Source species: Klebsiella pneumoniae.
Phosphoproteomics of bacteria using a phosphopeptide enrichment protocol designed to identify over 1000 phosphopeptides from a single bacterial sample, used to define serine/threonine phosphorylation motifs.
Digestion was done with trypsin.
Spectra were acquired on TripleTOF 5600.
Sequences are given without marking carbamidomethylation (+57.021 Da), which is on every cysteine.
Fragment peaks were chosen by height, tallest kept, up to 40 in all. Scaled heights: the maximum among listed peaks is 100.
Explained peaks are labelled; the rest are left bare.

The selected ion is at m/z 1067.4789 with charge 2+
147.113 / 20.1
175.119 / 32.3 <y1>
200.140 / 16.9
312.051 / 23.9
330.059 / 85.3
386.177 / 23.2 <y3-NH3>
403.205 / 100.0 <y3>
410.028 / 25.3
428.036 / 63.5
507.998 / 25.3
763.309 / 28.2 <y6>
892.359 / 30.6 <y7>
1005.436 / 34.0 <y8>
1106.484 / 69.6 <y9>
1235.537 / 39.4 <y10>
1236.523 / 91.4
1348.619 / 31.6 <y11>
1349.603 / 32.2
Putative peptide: LTFDGDHLETIENMDNNR
Conf.: 90%
Molecular formula: C88H136N26O34S
Theoretical neutral mass: 2132.9433 Da
Mass error: -0.0 ppm
Intensity explained: 50%
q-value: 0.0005